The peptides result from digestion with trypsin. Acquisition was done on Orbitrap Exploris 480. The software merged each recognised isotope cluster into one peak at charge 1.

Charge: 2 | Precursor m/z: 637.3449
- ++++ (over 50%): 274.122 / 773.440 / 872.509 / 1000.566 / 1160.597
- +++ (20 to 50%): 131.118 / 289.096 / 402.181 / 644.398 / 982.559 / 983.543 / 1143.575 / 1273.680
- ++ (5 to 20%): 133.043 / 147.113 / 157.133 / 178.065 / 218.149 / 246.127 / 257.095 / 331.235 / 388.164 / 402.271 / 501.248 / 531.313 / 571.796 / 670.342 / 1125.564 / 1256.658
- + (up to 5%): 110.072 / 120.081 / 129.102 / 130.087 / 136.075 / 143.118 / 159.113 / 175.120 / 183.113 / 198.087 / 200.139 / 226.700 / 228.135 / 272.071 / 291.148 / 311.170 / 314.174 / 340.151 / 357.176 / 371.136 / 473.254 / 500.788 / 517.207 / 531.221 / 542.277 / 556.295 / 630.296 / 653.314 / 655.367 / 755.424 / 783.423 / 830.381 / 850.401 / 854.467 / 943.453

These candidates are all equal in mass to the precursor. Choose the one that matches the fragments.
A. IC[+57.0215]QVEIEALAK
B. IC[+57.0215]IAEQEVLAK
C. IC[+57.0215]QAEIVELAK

A fits best.

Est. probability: 99%
Fragment matches: 147.113 -> y1 | 218.149 -> y2 | 331.235 -> y3 | 402.271 -> y4 | 531.313 -> y5 | 644.398 -> y6 | 773.440 -> y7 | 872.509 -> y8 | 1000.566 -> y9 | 500.788 -> y9(2+) | 1160.597 -> y10 | 274.122 -> b2 | 402.181 -> b3 | 501.248 -> b4 | 630.296 -> b5 | 943.453 -> b8 | 129.102 -> y1-H2O | 130.087 -> y1-NH3 | 200.139 -> y2-H2O | 755.424 -> y7-H2O | 982.559 -> y9-H2O | 983.543 -> y9-NH3 | 1143.575 -> y10-NH3 | 571.796 -> y10-H2O(2+) | 246.127 -> a2 | 473.254 -> a4 | 1273.680 -> precursor | 228.135 -> int(QV) | 289.096 -> int(C[+57.0215]Q) | 357.176 -> int(QVE) | 388.164 -> int(C[+57.0215]QV) | 517.207 -> int(C[+57.0215]QVE) | 133.043 -> immonium C(cam)